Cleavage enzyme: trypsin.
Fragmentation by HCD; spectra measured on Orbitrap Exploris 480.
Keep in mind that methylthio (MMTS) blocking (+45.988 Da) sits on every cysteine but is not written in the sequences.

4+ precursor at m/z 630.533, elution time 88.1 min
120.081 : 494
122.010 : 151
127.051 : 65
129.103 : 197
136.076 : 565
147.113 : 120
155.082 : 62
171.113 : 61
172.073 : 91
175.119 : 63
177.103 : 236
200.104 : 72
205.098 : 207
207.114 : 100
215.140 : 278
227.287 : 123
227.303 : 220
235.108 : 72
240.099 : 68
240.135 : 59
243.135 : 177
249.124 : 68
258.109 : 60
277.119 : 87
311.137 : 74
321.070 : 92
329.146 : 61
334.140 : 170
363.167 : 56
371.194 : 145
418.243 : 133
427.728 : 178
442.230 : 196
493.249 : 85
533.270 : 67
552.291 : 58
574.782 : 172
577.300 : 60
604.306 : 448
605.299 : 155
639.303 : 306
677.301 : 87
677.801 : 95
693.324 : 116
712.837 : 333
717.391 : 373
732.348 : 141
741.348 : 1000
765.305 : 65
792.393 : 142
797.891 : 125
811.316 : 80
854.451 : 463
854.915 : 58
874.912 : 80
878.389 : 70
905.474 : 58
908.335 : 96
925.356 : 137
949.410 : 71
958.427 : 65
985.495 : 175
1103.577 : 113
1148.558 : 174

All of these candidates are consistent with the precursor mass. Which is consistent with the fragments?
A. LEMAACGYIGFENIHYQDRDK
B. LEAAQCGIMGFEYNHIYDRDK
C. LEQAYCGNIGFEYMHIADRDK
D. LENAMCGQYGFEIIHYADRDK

Answer: C
Per candidate, the matched b and y ions number 4 for A, 4 for B, 22 for C and 6 for D.

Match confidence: 99%
Peak labels:
120.081 immonium F
129.103 y1-H2O
136.076 immonium Y
147.113 y1
171.113 internal IG
172.073 internal GN
177.103 internal GF-CO
200.104 internal QA
205.098 internal GF
207.114 internal AY-CO
215.140 a2
235.108 internal AY
240.099 internal EQ-H2O
243.135 b2
249.124 internal FE-CO
258.109 internal EQ
277.119 internal FE
311.137 internal EQA-H2O
321.070 internal CGN
329.146 internal EQA
334.140 internal GFE
363.167 internal QAY
371.194 b3
418.243 y3
427.728 y7++
442.230 b4
493.249 y8++
533.270 y4
574.782 y9++
577.300 a5
604.306 y5
605.299 b5
639.303 y10++
712.837 y11++
717.391 y6
732.348 y12-H2O++
741.348 y12++
797.891 y13++
811.316 b7
854.451 y7
854.915 y14++
874.912 y15-NH3++
908.335 b8-NH3
925.356 b8
949.410 b16-H2O++
985.495 y8
1148.558 y9